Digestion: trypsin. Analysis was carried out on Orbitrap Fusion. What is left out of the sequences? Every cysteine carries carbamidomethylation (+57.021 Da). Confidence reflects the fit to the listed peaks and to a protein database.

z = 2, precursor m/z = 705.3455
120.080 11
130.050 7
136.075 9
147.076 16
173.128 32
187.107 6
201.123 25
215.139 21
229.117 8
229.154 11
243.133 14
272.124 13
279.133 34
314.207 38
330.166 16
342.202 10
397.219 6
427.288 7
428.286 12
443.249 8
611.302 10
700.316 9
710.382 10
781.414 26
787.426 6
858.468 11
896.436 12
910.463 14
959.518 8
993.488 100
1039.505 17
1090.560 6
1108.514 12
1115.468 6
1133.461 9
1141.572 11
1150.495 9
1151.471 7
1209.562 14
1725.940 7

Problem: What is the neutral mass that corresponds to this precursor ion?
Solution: Take the m/z, subtract 1.00728, multiply what remains by 2, and you get 1408.676 Da.

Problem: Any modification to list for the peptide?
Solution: None.

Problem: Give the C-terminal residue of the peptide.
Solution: K, that is, lysine.

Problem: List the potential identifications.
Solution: SLTDPDGITTDFK
Confidence: 99%
Other contenders: -

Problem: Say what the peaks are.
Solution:
imm(F)	120.080
a2	173.128
b2	201.123
internal-LTD	330.166
y5	611.302
y7	781.414
y8	896.436
y9	993.488
y10	1108.514
y11	1209.562